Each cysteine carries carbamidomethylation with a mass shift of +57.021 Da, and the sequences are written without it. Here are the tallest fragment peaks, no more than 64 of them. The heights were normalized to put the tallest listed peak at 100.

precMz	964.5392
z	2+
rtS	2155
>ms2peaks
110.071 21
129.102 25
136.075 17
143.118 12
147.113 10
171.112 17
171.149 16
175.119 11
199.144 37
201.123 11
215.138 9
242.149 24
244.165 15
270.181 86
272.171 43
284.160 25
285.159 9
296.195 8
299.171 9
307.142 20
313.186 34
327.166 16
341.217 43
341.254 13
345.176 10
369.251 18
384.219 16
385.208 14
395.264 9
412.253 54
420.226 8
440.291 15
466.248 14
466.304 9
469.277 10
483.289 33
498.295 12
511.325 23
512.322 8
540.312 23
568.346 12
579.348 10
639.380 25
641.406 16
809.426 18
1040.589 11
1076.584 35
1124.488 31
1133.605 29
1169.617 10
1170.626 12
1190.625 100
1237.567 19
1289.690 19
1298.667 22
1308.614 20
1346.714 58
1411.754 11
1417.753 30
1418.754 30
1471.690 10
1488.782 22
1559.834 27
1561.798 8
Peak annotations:
mz,ion
175.119,y1
272.171,y2
466.248,y4
809.426,y7
1076.584,y10
1133.605,y11
1190.625,y12
1289.690,y13
1346.714,y14
1417.753,y15
1488.782,y16
1559.834,y17
199.144,b2
270.181,b3
369.251,b4
440.291,b5
511.325,b6
639.380,b8
171.149,a2
341.254,a4
143.118,int(VA-CO)
171.112,int(VA)
215.138,int(LT)
242.149,int(AVA)
299.171,int(AAGV)
313.186,int(AVAA)
341.217,int(VAVA)
110.071,Imm-H
1418.754,y15 M+1
Best candidate: VVAVAAAGVGGPGLTELGHPR (confidence 0.99)
Modified residues: none
Matched intensity: 60%
Bond coverage: 14 of 20
Protein match: Transcription factor Gibbin (AHDC1, Q5TGY3)
Organism: Homo sapiens
Measured neutral mass: 1927.064 Da
Order taken from the database: P12-L14, T15-L17, G18-H19

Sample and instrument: The biological material was derived from Homo sapiens. Sample details: run type: fraction series; strain: MHCC97H; material: cells; health: hepatocellular carcinoma; method: Q Exactive, data-dependent LC-MS/MS. Dissociation method: HCD.